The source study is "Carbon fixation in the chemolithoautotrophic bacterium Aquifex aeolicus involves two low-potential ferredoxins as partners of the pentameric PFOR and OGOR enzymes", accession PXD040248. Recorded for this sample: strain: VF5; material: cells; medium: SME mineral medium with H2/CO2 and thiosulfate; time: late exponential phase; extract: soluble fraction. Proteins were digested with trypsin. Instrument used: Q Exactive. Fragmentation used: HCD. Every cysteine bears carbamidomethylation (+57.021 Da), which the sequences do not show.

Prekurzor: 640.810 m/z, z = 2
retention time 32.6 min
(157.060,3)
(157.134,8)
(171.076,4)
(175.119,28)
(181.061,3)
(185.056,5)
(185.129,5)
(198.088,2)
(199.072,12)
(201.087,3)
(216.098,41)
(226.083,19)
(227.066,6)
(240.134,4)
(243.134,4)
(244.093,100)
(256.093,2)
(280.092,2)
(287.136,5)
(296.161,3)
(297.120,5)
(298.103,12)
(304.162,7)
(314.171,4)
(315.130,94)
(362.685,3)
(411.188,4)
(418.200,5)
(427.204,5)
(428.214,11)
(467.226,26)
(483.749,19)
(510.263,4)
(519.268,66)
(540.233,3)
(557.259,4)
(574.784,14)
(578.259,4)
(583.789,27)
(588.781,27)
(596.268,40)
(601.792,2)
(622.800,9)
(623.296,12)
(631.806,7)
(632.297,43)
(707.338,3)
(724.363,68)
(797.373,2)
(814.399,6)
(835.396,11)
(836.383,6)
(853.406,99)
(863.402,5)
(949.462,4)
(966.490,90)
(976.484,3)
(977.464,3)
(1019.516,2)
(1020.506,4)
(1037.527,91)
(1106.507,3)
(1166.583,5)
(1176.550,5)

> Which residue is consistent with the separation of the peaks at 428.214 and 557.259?
Observed difference: 129.045. Matching residue: glutamate (E). Residue mass: 129.043.

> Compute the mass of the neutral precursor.
The m/z less the proton mass (1.00728), all multiplied by 2, is 1279.605 Da.

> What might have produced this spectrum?
NEALEKEYER
Chance of being right: 99%

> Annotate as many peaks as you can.
175.119 [y1] | 304.162 [y2] | 467.226 [y3] | 596.268 [y4] | 724.363 [y5] | 362.685 [y5++] | 853.406 [y6] | 427.204 [y6++] | 966.490 [y7] | 483.749 [y7++] | 1037.527 [y8] | 519.268 [y8++] | 583.789 [y9++] | 244.093 [b2] | 315.130 [b3] | 428.214 [b4] | 557.259 [b5] | 814.399 [b7] | 977.464 [b8] | 1106.507 [b9] | 578.259 [y4-H2O] | 707.338 [y5-NH3] | 835.396 [y6-H2O] | 836.383 [y6-NH3] | 418.200 [y6-H2O++] | 949.462 [y7-NH3] | 1019.516 [y8-H2O] | 1020.506 [y8-NH3] | 510.263 [y8-H2O++] | 574.784 [y9-H2O++] | 226.083 [b2-H2O] | 227.066 [b2-NH3] | 297.120 [b3-H2O] | 298.103 [b3-NH3] | 411.188 [b4-NH3] | 540.233 [b5-NH3] | 797.373 [b7-NH3] | 216.098 [a2] | 287.136 [a3] | 631.806 [p-H2O++] | 632.297 [p-NH3++] | 157.134 [int. AL-CO] | 185.129 [int. AL] | 201.087 [int. EA] | 243.134 [int. LE] | 296.161 [int. EAL-H2O] | 314.171 [int. EAL]

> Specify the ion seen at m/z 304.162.
Peak m/z 304.162 -> y2: the last 2 residues (ER), charge 1+.

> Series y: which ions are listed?
y1, y2, y3, y4, y5, y6, y7, y8 and y9.